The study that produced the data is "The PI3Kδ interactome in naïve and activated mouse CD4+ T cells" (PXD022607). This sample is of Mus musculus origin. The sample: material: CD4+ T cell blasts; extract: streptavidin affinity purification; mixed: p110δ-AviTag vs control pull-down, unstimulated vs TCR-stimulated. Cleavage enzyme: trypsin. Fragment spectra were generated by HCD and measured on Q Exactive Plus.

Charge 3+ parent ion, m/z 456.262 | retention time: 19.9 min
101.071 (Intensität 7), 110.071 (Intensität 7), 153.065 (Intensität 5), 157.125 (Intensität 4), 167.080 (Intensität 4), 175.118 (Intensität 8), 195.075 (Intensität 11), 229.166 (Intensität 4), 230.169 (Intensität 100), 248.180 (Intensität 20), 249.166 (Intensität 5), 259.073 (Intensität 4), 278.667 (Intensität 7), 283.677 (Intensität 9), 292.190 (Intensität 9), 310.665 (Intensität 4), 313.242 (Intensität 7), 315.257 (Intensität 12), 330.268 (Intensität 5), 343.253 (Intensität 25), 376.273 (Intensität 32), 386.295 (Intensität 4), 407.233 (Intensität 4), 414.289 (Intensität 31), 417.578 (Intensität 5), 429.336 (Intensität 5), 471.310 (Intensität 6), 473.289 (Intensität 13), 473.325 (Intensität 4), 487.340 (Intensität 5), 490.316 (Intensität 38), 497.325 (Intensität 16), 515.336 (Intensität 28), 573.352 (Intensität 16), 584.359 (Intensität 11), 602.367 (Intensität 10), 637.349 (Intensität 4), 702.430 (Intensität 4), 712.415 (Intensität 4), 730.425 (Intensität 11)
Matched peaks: 376.273 is y1, 490.316 is y2, 637.349 is y3, 343.253 is b1, 414.289 is b2, 515.336 is b3, 602.367 is b4, 730.425 is b5, 473.289 is y2-NH3, 573.352 is y3-CH4SO, 310.665 is y3-NH3^2, 497.325 is b3-H2O, 584.359 is b4-H2O, 712.415 is b5-H2O, 315.257 is a1, 386.295 is a2, 487.340 is a3, 702.430 is a5, 101.071 is imm Q, 230.169 is whole tag
Top candidate: [TMT6plex]-LATSQM[Oxidation]NK[TMT6plex] 99%
Modified residues: a TMT 6/10/11-plex tag on the N-terminus, oxidation on M6 and a TMT 6/10/11-plex tag on K8 | Matched intensity: 74% | Cleavages seen: 7 of 7 | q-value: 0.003 | Organism: Mus musculus | Observed mass: 1365.764 Da